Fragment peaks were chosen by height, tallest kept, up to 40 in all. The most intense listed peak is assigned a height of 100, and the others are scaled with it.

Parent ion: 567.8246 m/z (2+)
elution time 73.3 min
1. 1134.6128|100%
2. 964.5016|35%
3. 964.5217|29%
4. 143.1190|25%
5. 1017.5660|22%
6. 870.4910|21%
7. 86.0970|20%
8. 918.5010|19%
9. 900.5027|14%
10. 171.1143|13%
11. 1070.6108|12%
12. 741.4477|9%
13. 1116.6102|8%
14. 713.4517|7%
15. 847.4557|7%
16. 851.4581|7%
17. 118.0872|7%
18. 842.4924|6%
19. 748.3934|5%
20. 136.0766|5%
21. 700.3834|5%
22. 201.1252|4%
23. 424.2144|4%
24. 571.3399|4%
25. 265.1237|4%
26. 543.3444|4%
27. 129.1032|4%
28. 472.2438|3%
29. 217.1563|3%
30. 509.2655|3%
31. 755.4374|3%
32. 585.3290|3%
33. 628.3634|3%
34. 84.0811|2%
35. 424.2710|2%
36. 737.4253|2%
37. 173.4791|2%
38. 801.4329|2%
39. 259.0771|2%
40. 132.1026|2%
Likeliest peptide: AVLDDKLYVV, probability 99%
Mods: none
Formula: C53H87N11O16
Error: +1.3 ppm
Bonds covered: 5 of 9
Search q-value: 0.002
Protein match: Kelch-like protein 5 (KLHL5, Q96PQ7)
Precursor neutral mass: 1133.635 Da
Stretches of unproven order: A1-V2, D4-L7
Annotation: 118.0872 is y1 +V | 217.1563 is y2 +V | 851.4581 is y7 | 171.1143 is b2 +AV | 755.4374 is b7 | 918.5010 is b8 +Y | 1017.5660 is b9 +V | 737.4253 is b7-18 | 143.1190 is a2 | 472.2438 is LDDK internal | 84.0811 is imm K-17 | 86.0970 is imm L/I | 136.0766 is imm Y
Probable second peptide in the scan: GLPRFGIEM[+15.9949]V [z=2] - 265.1237 is y2 | 424.2710 is b4 | 571.3399 is b5 | 628.3634 is b6 | 741.4477 is b7 | 870.4910 is b8 | 964.5016 is y8

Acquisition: Biological source: Homo sapiens. Recorded for this sample: run type: fraction series; strain: SK-N-MC expressing HLA-A*02:01; material: cells; health: Ewing sarcoma; treatment: untreated; extract: HLA class I peptides (bb7.2 immunoprecipitation); fraction: 4. The samples were not digested with a protease. Acquisition instrument: Orbitrap Fusion.